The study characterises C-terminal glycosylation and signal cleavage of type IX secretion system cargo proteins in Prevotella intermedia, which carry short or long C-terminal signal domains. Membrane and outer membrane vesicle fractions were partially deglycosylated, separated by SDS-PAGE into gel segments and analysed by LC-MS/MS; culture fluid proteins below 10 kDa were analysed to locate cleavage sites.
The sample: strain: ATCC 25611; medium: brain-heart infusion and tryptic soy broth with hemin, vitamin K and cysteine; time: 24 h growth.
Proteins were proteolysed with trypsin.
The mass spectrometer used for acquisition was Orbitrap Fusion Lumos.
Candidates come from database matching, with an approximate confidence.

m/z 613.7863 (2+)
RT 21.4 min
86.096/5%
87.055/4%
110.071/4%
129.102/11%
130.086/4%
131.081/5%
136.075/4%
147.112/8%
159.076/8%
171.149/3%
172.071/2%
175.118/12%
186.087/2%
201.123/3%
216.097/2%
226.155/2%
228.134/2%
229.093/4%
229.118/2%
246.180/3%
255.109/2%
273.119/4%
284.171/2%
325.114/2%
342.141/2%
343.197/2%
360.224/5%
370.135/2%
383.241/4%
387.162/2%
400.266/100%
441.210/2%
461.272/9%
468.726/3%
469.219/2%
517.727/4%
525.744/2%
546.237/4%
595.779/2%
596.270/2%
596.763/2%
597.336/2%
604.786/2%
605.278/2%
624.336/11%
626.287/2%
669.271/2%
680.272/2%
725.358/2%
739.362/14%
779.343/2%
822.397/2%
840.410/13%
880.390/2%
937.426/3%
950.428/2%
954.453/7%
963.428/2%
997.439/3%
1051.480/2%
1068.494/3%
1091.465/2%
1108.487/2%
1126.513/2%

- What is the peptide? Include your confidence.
  #1 TGNNTDYTNVK (0.99)

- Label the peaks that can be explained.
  {"147.11": "y1+", "246.18": "y2+", "360.22": "y3+", "461.27": "y4+", "624.34": "y5+", "739.36": "y6+", "840.41": "y7+", "954.45": "y8+", "1068.49": "y9+", "159.08": "b2+", "273.12": "b3+", "387.16": "b4+", "129.10": "y1-H2O+", "130.09": "y1-NH3+", "343.20": "y3-NH3+", "822.40": "y7-H2O+", "937.43": "y8-NH3+", "468.73": "y8-H2O++", "469.22": "y8-NH3++", "525.74": "y9-H2O++", "1108.49": "y10-NH3+", "255.11": "b3-H2O+", "370.14": "b4-NH3+", "131.08": "a2+", "604.79": "precursor-H2O++", "605.28": "precursor-NH3++", "87.06": "immonium N", "136.08": "immonium Y"}

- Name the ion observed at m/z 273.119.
  The peak at m/z 273.119 is assigned to b3+, which represents the first 3 residues (TGN), charge 1+.

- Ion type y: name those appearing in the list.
  y1, y2, y3, y4, y5, y6, y7, y8 and y9.